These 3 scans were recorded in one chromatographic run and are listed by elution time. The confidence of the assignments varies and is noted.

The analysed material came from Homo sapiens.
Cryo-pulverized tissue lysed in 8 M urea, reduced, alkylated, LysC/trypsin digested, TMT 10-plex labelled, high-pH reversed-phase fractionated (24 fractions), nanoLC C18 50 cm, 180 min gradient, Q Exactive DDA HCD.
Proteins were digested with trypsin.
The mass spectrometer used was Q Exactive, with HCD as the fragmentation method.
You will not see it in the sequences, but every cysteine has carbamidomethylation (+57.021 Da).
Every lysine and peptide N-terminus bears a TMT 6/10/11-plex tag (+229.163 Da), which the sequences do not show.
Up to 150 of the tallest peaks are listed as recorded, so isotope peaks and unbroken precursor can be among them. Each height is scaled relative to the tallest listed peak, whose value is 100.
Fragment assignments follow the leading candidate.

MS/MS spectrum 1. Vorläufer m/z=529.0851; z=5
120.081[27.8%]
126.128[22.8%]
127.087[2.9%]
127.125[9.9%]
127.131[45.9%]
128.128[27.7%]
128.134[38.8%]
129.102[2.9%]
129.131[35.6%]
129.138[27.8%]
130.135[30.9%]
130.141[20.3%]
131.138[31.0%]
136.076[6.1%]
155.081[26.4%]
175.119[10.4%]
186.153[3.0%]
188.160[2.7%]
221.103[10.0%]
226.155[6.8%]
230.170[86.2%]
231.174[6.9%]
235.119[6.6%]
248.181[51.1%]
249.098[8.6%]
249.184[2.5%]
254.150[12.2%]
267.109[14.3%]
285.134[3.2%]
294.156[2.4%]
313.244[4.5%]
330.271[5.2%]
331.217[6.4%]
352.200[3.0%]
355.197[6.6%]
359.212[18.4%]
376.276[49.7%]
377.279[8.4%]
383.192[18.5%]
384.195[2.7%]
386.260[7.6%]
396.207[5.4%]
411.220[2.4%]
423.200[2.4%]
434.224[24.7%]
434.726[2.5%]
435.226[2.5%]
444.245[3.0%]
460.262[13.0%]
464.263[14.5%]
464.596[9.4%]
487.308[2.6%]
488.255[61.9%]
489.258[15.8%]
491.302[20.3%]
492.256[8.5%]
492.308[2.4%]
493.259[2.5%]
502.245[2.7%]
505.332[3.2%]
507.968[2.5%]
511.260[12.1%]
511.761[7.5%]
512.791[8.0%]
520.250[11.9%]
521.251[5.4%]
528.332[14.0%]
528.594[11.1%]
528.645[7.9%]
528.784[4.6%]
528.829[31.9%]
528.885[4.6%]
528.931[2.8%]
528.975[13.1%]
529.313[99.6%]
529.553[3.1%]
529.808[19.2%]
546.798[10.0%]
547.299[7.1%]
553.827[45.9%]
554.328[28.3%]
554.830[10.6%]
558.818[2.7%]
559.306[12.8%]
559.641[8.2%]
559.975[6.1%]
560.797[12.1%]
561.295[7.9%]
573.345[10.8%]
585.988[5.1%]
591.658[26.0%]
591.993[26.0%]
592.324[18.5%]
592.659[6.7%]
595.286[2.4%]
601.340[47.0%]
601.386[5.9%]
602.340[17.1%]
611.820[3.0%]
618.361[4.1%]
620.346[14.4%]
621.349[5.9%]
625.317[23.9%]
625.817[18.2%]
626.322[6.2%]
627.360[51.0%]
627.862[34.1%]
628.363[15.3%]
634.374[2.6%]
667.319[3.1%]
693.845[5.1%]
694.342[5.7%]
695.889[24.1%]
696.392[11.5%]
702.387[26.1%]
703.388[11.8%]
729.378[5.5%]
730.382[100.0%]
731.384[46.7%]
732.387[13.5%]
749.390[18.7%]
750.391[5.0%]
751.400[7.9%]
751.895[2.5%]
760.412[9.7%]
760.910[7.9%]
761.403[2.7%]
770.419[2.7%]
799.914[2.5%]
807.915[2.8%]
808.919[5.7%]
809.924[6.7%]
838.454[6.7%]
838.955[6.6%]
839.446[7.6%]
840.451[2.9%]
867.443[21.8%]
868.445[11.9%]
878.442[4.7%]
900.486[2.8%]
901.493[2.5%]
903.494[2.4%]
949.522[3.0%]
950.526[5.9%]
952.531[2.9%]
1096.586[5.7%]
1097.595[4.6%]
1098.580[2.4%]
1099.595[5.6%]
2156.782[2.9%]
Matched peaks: y1 at 376.276, y2 at 491.302, y3 at 620.346, y4 at 749.390, y5++ at 553.827, y6++ at 627.360, y7++ at 695.889, y7+++ at 464.263, y8++ at 760.412, y10++ at 838.454, y10+++ at 559.306, y11+++ at 591.658, b1 at 359.212, b2 at 488.255, b3 at 601.340, b4 at 730.382, b5 at 867.443, b5++ at 434.224, b7++ at 511.260, b8++ at 560.797, b9++ at 625.317, b10++ at 693.845, y6-H2O++ at 618.361, y8-H2O++ at 751.400, a1 at 331.217, a2 at 460.262, a3 at 573.345, a4 at 702.387, a5 at 839.446, int. PG-CO at 127.087, int. PG at 155.081, int. HP at 235.119, int. EH-H2O at 249.098, int. PGV at 254.150, int. EH at 267.109, int. HF at 285.134, int. PGVE at 383.192, int. GVEH at 423.200, int. KE at 487.308, int. FK at 505.332, int. PGVEH at 520.250, int. FKE at 634.374, int. PGVEHF at 667.319, imm(F) at 120.081, intact tag at 230.170, reporter ion at 126.128, reporter ion at 127.125, reporter ion at 127.131, reporter ion at 128.128, reporter ion at 128.134, reporter ion at 129.131, reporter ion at 129.138, reporter ion at 130.135, reporter ion at 130.141, reporter ion at 131.138, intact tag isotope at 231.174, y1 isotope at 377.279, int. PGVE isotope at 384.195, b5++ isotope at 434.726, b5++ 2nd isotope at 435.226, y7+++ isotope at 464.596, b2 isotope at 489.258, y2 isotope at 492.308, b7++ isotope at 511.761, int. PGVEH isotope at 521.251, y5++ isotope at 554.328, y5++ 2nd isotope at 554.830, y10+++ isotope at 559.641, y10+++ 2nd isotope at 559.975, b8++ isotope at 561.295, y11+++ isotope at 591.993, y11+++ 2nd isotope at 592.324, y11+++ 3rd isotope at 592.659, b3 isotope at 602.340, y3 isotope at 621.349, b9++ isotope at 625.817, b9++ 2nd isotope at 626.322, y6++ isotope at 627.862, y6++ 2nd isotope at 628.363, b10++ isotope at 694.342, y7++ isotope at 696.392, a4 isotope at 703.388, b4 isotope at 731.384, b4 2nd isotope at 732.387, y4 isotope at 750.391, y8-H2O++ isotope at 751.895, y8++ isotope at 760.910, y10++ isotope at 838.955, a5 isotope at 840.451, b5 isotope at 868.445
ID: EELEHPGVEHFKEEDK as its M+2 isotope
P(correct): 0.99
Mods: only the fixed ones
Calculated monoisotopic mass: 2638.3847 Da
Source protein: PHD finger protein 3 (PHF3, Q92576)
Residues: 645-660

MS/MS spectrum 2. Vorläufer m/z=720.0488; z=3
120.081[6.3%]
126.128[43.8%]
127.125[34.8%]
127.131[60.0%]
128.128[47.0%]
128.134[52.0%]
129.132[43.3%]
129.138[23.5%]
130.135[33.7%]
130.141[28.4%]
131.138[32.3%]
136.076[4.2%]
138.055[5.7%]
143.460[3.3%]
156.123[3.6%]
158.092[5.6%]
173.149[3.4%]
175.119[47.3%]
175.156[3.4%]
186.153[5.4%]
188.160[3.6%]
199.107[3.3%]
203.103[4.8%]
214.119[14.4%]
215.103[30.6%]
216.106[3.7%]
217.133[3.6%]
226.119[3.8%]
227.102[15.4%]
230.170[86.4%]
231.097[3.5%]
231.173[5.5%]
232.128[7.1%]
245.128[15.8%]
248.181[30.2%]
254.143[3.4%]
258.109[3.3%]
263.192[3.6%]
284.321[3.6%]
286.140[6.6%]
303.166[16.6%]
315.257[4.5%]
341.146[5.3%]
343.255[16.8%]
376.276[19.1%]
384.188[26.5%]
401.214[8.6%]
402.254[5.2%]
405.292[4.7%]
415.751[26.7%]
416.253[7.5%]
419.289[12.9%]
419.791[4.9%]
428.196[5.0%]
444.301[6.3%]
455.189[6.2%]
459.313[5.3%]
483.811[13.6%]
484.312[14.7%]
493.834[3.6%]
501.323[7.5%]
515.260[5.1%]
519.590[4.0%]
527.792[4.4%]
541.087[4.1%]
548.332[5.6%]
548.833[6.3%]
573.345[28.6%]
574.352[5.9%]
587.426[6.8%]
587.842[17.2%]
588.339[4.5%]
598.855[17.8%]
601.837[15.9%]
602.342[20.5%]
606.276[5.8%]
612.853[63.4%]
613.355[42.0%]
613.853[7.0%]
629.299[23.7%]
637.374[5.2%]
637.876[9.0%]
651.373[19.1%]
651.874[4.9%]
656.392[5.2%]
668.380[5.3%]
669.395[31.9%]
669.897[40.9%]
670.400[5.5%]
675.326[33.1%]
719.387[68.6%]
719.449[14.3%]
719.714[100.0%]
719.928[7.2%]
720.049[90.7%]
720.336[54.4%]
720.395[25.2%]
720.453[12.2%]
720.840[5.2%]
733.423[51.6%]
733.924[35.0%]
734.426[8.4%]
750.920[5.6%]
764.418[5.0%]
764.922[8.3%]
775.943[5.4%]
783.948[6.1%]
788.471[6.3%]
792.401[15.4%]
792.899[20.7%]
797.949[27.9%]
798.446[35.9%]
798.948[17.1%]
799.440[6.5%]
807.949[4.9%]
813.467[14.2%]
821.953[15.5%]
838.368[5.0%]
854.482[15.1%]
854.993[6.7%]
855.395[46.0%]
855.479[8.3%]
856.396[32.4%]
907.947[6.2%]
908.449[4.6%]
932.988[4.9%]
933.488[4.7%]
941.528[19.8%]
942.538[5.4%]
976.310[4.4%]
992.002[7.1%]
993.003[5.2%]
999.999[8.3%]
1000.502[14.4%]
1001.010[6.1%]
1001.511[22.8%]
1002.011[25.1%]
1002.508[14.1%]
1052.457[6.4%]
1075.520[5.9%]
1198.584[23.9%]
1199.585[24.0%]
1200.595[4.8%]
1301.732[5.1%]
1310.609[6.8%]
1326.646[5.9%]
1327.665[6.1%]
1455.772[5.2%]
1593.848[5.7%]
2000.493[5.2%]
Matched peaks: y1 at 175.119, y3 at 401.214, y4 at 515.260, y5 at 629.299, y7 at 855.395, y7++ at 428.196, y10 at 1198.584, y11 at 1326.646, y13++ at 792.401, b1 at 343.255, b2 at 444.301, b3 at 573.345, b5++ at 415.751, b8++ at 601.837, b9 at 1301.732, b9++ at 651.373, b11++ at 764.418, y1-NH3 at 158.092, y3-NH3 at 384.188, y7-NH3 at 838.368, b5-NH3 at 813.467, b6-NH3 at 941.528, a1 at 315.257, int. PEN at 341.146, int. PENN at 455.189, imm(F) at 120.081, intact tag at 230.170, reporter ion at 126.128, reporter ion at 127.125, reporter ion at 127.131, reporter ion at 128.128, reporter ion at 128.134, reporter ion at 129.132, reporter ion at 129.138, reporter ion at 130.135, reporter ion at 130.141, reporter ion at 131.138, intact tag isotope at 231.173, b5++ isotope at 416.253, b3 isotope at 574.352, b8++ isotope at 602.342, b9++ isotope at 651.874, b11++ isotope at 764.922, y13++ isotope at 792.899, y7 isotope at 856.396, b6-NH3 isotope at 942.538, y10 isotope at 1199.585, y10 2nd isotope at 1200.595
ID: LTETRQPFVPENNPER as its M+2 isotope
P(correct): 0.99
Mods: only the fixed ones
Calculated monoisotopic mass: 2155.1225 Da
Source protein: Surfeit locus protein 1 (SURF1, Q15526)
Residues: 209-224

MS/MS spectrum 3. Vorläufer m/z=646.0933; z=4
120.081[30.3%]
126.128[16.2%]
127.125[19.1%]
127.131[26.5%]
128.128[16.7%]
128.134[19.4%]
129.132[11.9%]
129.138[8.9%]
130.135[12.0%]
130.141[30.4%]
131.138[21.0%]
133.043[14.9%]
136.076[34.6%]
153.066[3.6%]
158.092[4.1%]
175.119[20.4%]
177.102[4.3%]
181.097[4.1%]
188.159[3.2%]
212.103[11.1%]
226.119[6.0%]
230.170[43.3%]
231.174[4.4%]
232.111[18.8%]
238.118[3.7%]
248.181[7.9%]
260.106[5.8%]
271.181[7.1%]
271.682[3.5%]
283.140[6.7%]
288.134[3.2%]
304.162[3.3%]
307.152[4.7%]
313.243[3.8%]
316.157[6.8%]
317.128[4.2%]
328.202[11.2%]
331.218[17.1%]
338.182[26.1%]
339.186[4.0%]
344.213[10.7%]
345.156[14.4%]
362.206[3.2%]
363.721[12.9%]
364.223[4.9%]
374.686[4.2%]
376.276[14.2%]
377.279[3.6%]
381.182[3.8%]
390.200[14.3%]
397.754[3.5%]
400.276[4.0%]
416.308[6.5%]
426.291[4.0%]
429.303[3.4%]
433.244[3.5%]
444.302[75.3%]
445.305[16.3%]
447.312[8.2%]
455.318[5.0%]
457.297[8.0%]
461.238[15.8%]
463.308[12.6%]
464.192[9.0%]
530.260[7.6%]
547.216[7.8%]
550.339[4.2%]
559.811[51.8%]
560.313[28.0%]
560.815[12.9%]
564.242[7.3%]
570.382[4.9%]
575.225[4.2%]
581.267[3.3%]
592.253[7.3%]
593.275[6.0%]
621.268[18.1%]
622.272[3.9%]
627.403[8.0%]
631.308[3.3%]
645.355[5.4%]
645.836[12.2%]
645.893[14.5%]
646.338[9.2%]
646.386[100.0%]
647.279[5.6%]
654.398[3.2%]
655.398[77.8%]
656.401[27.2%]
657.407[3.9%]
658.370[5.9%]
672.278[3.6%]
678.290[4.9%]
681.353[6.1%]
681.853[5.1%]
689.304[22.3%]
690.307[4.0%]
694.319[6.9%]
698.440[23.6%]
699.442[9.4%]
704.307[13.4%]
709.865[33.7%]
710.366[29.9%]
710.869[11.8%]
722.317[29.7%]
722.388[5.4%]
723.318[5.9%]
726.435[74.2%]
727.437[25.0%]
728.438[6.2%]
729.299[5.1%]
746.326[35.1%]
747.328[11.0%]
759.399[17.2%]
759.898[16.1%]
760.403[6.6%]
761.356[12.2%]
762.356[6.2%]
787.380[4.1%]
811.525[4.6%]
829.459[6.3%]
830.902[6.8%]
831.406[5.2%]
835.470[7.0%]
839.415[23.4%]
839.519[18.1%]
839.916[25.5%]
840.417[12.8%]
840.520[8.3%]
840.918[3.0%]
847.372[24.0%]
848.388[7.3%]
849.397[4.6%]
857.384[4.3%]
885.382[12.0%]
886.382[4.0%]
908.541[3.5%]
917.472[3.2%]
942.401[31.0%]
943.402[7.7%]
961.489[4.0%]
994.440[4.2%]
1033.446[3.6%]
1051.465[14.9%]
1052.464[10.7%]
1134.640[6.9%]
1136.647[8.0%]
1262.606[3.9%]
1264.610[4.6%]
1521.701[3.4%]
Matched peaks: y1 at 175.119, y2 at 338.182, y4 at 581.267, b1 at 331.218, b2 at 444.302, b4 at 655.398, b5 at 726.435, b6 at 839.519, y1-NH3 at 158.092, y4-NH3 at 564.242, y6-CH4SO at 761.356, b2-H2O at 426.291, a2 at 416.308, a4 at 627.403, a5 at 698.440, a6 at 811.525, p++++ at 645.836, int. PNA at 283.140, int. CVG at 317.128, imm(C(cam)) at 133.043, imm(Y) at 136.076, intact tag at 230.170, reporter ion at 126.128, reporter ion at 127.125, reporter ion at 127.131, reporter ion at 128.128, reporter ion at 128.134, reporter ion at 129.132, reporter ion at 129.138, reporter ion at 130.135, reporter ion at 130.141, reporter ion at 131.138, intact tag isotope at 231.174, y2 isotope at 339.186, b2 isotope at 445.305, b4 isotope at 656.401, b4 2nd isotope at 657.407, a5 isotope at 699.442, b5 isotope at 727.437, b5 2nd isotope at 728.438, y6-CH4SO isotope at 762.356, b6 isotope at 840.520
ID: TLPNAICVGAGDKPM(+15.99)NEYR as its M+1 isotope
P(correct): 0.80
Alternatives: TLPNAICVGAGDKP(+15.99)MNEYR as its M+1 isotope, probability 0.10
Localization is not certain.
Source protein: Dedicator of cytokinesis protein 2 (DOCK2, Q92608)
Residues: 459-477